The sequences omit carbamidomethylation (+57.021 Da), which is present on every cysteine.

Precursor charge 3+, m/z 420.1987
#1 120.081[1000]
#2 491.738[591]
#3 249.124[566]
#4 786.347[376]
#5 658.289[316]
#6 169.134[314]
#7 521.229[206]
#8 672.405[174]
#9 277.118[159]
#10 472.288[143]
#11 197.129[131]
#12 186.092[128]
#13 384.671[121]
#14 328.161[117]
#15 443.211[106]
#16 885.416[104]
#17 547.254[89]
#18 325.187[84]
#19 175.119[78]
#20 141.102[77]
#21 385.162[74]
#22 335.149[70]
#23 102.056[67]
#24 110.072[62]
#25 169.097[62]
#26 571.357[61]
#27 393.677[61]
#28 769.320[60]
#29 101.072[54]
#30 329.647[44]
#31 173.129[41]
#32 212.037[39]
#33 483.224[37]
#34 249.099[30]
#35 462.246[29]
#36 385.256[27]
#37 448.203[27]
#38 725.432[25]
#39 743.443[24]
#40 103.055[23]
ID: FEPVQHWCR (confidence 0.99)
Formula: C57H79N17O14S; Precursor mass error: +2.3 ppm; Share of listed intensity explained: 83%; Bonds covered: 7 of 8; Neutral mass: 1257.574 Da
Ions assigned:
101.072: imm. Q
102.056: imm. E
110.072: imm. H
120.081: imm. F
169.134: internal-PV-CO
175.119: y1
197.129: internal-PV
249.124: a2
277.118: b2
325.187: internal-PVQ
328.161: y7+++
329.647: y4++
335.149: y2
385.162: y5-NH3++
393.677: y5++
443.211: y6++
462.246: internal-PVQH
483.224: y7-NH3++
491.738: y7++
521.229: y3
547.254: y8-H2O++
658.289: y4
769.320: y5-NH3
786.347: y5
885.416: y6

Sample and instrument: organism=Homo sapiens. Sample conditions: strain: U2OS; material: cells; method: Q Exactive HF; fraction: F4. Proteolysis: trypsin. These are HCD spectra.